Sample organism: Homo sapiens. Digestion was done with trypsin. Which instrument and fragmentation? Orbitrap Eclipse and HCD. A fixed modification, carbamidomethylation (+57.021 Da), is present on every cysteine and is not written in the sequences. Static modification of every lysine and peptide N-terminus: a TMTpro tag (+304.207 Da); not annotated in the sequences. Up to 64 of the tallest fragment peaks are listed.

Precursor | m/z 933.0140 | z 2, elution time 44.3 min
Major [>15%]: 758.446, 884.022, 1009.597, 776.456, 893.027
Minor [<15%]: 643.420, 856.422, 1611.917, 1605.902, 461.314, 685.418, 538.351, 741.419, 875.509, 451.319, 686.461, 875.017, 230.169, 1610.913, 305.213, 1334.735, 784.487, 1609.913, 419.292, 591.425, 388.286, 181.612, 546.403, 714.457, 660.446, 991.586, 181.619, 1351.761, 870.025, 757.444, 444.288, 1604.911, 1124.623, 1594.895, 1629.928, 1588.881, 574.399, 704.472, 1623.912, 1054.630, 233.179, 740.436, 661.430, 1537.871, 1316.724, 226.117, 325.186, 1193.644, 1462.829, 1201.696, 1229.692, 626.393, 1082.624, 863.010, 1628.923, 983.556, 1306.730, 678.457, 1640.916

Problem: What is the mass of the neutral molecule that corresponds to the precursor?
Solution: (m/z − 1.00728) × 2 = 1864.013 Da.

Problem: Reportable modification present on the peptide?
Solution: Yes, modified as follows: phosphorylation on S3.

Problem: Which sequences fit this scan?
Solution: RIS[Phospho]DPQVFSK, 99%

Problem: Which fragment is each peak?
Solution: 451.32 [y1] | 538.35 [y2] | 685.42 [y3] | 784.49 [y4] | 1009.60 [y6] | 1124.62 [y7] | 461.31 [b1] | 574.40 [b2] | 856.42 [b4] | 991.59 [y6-H2O] | 1193.64 [y8-H3PO4] | 1306.73 [y9-H3PO4] | 643.42 [b3-H3PO4] | 758.45 [b4-H3PO4] | 983.56 [b6-H3PO4] | 1082.62 [b7-H3PO4] | 1229.69 [b8-H3PO4] | 1316.72 [b9-H3PO4] | 546.40 [a2] | 884.02 [precursor-H3PO4 2+] | 226.12 [int PQ] | 325.19 [int PQV] | 305.21 [cleaved tag]

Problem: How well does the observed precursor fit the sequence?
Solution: The calculated m/z comes out at 933.0125, for an error of +1.6 ppm.